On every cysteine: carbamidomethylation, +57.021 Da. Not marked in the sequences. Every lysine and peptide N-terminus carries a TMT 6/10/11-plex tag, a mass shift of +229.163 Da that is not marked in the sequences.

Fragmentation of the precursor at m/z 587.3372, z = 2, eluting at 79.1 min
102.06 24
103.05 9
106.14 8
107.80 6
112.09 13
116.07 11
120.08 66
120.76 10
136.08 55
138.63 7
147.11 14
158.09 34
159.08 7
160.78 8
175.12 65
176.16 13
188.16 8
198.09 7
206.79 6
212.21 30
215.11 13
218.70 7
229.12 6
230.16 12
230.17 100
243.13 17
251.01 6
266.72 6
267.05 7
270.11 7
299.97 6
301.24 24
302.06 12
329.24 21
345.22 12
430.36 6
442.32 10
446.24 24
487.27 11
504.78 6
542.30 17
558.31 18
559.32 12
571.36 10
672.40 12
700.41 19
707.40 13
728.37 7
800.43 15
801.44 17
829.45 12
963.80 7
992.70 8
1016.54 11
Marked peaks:
m/z 175.12: y1 +R
m/z 345.22: y3 +LG
m/z 329.24: b1 +V
m/z 442.32: b2 +L
m/z 571.36: b3 +E
m/z 700.41: b4 +E
m/z 829.45: b5 +E
m/z 158.09: y1-NH3
m/z 215.11: y2-NH3
m/z 301.24: a1
m/z 102.06: Imm-E
m/z 112.09: Imm-R-NH3
m/z 230.17: intact tag
Match: VLEEELGR
Assignment confidence: almost certain
Mods: only the fixed ones | Formula: C48[13C]4H89N12[15N]O17 | Calculated mass: 1172.6604 Da | Explained intensity: 40% | Bond coverage: 6 of 7 | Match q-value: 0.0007 | Protein match: Atypical kinase COQ8B, mitochondrial (COQ8B, Q96D53) | Protein positions: 194-201 | Taxon: Homo sapiens

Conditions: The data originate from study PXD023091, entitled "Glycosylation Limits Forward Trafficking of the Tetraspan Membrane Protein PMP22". Source organism: Homo sapiens. Sample conditions: strain: HEK293; material: cell lysate; treatment: anti-myc co-immunoprecipitation (PMP22 bait); extract: anti-myc immunoprecipitate; method: TMT 6-plex, MudPIT LC-MS/MS. The digest was prepared with trypsin. Method used for fragmentation: HCD.